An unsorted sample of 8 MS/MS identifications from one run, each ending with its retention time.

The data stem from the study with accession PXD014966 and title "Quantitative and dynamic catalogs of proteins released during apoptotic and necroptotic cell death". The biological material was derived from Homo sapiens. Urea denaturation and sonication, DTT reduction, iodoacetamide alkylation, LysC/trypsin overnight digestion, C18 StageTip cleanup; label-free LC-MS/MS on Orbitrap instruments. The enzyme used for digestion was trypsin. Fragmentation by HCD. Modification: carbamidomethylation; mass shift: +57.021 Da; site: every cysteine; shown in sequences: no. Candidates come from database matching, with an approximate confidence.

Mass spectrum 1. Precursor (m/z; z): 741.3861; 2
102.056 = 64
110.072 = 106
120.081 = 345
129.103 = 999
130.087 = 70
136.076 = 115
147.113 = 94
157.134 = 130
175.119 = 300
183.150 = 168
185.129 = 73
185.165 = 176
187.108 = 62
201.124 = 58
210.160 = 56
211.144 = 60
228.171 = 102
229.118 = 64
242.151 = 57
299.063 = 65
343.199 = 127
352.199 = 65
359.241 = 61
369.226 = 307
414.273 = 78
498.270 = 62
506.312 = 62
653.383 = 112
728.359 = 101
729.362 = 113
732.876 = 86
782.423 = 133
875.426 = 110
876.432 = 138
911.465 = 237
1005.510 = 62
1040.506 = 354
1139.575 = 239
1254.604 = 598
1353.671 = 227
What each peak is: 1254.604 -> y10 | 1040.506 -> y8 | 120.081 -> F immonium | 175.119 -> y1 | 1139.575 -> y9 | 911.465 -> y7 | 1353.671 -> y11 | 782.423 -> y6 | 157.134 -> internal-AL-CO | 343.199 -> b3 | 653.383 -> y5 | 228.171 -> b2 | 732.876 -> precursor-NH3^2 | 185.129 -> internal-AL | 102.056 -> E immonium | 229.118 -> internal-VE | 506.312 -> y4 | 359.241 -> y3 | 211.144 -> b2-NH3 | 201.124 -> internal-VE-CO | 210.160 -> b2-H2O
Matches: {"KVDVEEEFFALR": 0.99}
Elution time: 80.5 minutes

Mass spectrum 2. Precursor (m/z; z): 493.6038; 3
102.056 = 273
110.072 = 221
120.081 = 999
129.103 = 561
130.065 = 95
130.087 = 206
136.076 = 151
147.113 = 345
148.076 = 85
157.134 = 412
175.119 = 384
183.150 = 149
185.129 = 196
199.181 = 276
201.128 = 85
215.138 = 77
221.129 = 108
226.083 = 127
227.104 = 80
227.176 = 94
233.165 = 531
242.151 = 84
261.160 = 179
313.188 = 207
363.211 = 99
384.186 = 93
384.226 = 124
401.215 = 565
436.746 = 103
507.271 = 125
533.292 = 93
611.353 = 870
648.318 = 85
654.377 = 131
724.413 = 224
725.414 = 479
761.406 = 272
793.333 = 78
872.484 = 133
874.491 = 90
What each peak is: 611.353 -> y5 | 401.215 -> y3 | 157.134 -> a2 | 175.119 -> y1 | 102.056 -> E immonium | 313.188 -> b3 | 185.129 -> b2 | 384.226 -> b4 | 384.186 -> y3-NH3
Matches: {"ALQALQNEPIPER": 0.99}
Elution time: 58.3 minutes

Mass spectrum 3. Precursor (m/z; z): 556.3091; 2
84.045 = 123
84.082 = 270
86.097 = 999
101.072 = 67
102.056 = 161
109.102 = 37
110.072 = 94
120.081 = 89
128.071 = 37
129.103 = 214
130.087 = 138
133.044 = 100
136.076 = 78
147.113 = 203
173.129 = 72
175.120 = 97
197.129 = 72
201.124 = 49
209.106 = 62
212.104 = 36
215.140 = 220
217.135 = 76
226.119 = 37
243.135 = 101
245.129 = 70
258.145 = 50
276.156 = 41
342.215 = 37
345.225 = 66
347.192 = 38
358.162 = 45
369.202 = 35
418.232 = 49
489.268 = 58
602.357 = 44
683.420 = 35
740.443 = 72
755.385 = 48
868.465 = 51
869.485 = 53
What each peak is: 86.097 -> L/I immonium | 215.140 -> a2 | 102.056 -> a1 | 84.045 -> E-H2O immonium | 243.135 -> b2 | 175.120 -> y1 | 740.443 -> y7 | 101.072 -> Q immonium | 345.225 -> y3 | 869.485 -> y8 | 342.215 -> y6^2 | 226.119 -> internal-PQ | 683.420 -> y6
Matches: {"ELEGPQIAVR": 0.99}
Elution time: 53.7 minutes

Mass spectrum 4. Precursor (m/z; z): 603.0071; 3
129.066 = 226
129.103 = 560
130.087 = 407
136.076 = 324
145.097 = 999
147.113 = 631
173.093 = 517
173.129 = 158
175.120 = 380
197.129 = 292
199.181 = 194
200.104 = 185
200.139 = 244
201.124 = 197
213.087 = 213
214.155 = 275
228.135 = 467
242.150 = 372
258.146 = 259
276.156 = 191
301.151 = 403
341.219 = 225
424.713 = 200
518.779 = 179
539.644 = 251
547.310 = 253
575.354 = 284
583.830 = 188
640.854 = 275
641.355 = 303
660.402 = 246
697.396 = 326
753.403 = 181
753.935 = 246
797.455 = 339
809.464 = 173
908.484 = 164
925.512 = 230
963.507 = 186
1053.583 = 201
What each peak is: 145.097 -> a2 | 147.113 -> y1 | 129.103 -> y1-H2O | 173.093 -> b2 | 228.135 -> internal-LN | 130.087 -> y1-NH3 | 301.151 -> b3 | 242.150 -> internal-QI | 797.455 -> y7 | 697.396 -> y12^2 | 641.355 -> y11^2 M+1 | 214.155 -> internal-QI-CO | 640.854 -> y11^2 | 258.146 -> y2-H2O | 547.310 -> y5 | 660.402 -> y6 | 753.935 -> y13^2 | 200.139 -> internal-LN-CO | 925.512 -> y8 | 341.219 -> internal-ILN | 1053.583 -> y9 | 201.124 -> internal-LS | 276.156 -> y2 | 583.830 -> y10^2 | 200.104 -> internal-AQ | 518.779 -> y9-NH3^2 | 908.484 -> y8-NH3 | 173.129 -> internal-LS-CO
Matches: {"TAQILNLQQHLSALEK": 0.99}
Elution time: 77.8 minutes

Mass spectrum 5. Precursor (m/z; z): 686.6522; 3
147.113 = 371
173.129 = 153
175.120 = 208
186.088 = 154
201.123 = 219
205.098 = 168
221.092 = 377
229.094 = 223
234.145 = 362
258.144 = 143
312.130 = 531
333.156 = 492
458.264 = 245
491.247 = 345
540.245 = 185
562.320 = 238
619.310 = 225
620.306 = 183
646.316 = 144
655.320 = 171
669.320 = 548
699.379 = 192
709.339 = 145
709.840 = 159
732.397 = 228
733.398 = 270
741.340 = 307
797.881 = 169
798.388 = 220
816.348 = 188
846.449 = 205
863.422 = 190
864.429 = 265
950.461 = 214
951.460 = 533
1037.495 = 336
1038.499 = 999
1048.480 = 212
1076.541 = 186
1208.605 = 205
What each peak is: 669.320 -> y11^2 | 333.156 -> b3 | 147.113 -> y1 | 234.145 -> y2 | 741.340 -> y13^2 | 458.264 -> y4-NH3 | 562.320 -> y5 | 798.388 -> y14^2 M+1 | 846.449 -> y7 | 699.379 -> y6 | 1076.541 -> y9 | 797.881 -> y14^2 | 205.098 -> b2 | 709.840 -> y13-CH4SO^2 M+1 | 709.339 -> y13-CH4SO^2 | 258.144 -> internal-LGS
Matches: {"FGQMLGSNM[+15.9949]TEFHSQISK": 0.99}
Elution time: 58.0 minutes

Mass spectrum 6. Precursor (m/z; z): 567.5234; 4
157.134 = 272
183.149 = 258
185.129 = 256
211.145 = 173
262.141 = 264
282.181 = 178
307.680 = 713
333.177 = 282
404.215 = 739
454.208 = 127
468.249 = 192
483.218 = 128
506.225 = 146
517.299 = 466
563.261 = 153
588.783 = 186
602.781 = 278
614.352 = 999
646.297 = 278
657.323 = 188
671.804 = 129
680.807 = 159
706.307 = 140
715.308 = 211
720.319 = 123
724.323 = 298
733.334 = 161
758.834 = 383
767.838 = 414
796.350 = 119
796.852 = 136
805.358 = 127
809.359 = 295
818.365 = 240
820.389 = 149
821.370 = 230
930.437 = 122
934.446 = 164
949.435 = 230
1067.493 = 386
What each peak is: 614.352 -> y6 | 404.215 -> y4 | 307.680 -> y6^2 | 517.299 -> y5 | 767.838 -> b13-H2O^2 | 1067.493 -> b8 | 724.323 -> b12-H2O^2 | 333.177 -> y3 | 602.781 -> b9^2 | 646.297 -> b10^2 | 157.134 -> internal-LA-CO | 262.141 -> y2 | 183.149 -> internal-PL-CO | 185.129 -> internal-LA | 818.365 -> b14-H2O^2 | 468.249 -> internal-PLAAD | 657.323 -> b5 | 282.181 -> internal-PLA | 211.145 -> internal-PL | 733.334 -> b12^2 | 680.807 -> b11-H2O^2 | 930.437 -> b7
Matches: {"IREEELCHHSSSSTPLAADK": 0.99}
Elution time: 31.2 minutes

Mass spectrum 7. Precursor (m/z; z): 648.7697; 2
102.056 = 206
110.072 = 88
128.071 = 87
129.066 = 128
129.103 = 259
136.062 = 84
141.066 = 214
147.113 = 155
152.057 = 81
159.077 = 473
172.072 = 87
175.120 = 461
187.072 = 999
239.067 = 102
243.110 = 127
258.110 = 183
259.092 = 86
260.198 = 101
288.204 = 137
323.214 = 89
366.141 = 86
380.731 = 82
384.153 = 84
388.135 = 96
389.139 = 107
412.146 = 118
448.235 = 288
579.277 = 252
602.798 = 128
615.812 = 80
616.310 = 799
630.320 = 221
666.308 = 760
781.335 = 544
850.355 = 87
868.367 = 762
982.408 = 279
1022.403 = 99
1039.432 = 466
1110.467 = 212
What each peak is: 187.072 -> b2 | 868.367 -> y7 | 666.308 -> y5 | 781.335 -> y6 | 159.077 -> a2 | 1039.432 -> y9 | 175.120 -> y1 | 448.235 -> y3 | 982.408 -> y8 | 579.277 -> y4 | 1110.467 -> y10 | 102.056 -> E immonium | 258.110 -> b3 | 288.204 -> y2 | 129.066 -> internal-AG | 243.110 -> internal-AGN | 412.146 -> b5-NH3 | 1022.403 -> y9-NH3 | 172.072 -> internal-GN | 850.355 -> y7-H2O
Matches: {"GEAGNSDSMCLR": 0.99}
Elution time: 29.8 minutes

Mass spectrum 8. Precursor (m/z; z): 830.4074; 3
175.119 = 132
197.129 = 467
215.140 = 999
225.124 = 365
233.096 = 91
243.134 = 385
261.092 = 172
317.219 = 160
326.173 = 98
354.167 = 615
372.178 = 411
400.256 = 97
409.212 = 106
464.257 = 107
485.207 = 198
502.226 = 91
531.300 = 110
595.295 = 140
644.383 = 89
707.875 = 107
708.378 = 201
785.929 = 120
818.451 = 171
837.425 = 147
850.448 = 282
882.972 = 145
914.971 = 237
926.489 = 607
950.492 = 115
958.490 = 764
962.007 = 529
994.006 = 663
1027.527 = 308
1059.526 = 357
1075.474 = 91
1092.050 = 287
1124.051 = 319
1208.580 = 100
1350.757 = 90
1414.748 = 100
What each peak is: 215.140 -> a2 | 958.490 -> y17^2 | 994.006 -> y18^2 | 354.167 -> b3-H2O | 926.489 -> y17-CH4SO^2 | 962.007 -> y18-CH4SO^2 | 372.178 -> b3 | 243.134 -> b2 | 225.124 -> b2-H2O | 1059.526 -> y19^2 | 1124.051 -> y20^2 | 1027.527 -> y19-CH4SO^2 | 1092.050 -> y20-CH4SO^2 | 850.448 -> y15^2 | 914.971 -> y16^2 | 708.378 -> y6 | 485.207 -> b4-H2O | 261.092 -> internal-EM | 818.451 -> y15-CH4SO^2 | 317.219 -> y3 | 837.425 -> y7 | 882.972 -> y16-CH4SO^2 | 595.295 -> y5 | 785.929 -> y14^2 | 531.300 -> y5-CH4SO | 707.875 -> y13^2 | 464.257 -> y4 | 1414.748 -> y13 | 400.256 -> y4-CH4SO | 233.096 -> internal-EM-CO | 1075.474 -> b9 | 502.226 -> internal-SEER | 1350.757 -> y13-CH4SO | 644.383 -> y6-CH4SO
Matches: {"EIEMASEERPPAQALEIMM[+15.9949]GLK": 0.90, "EIEMASEERPPAQALEIM[+15.9949]MGLK": 0.05}
Positional isomers that this scan does not fully resolve.
Elution time: 91.1 minutes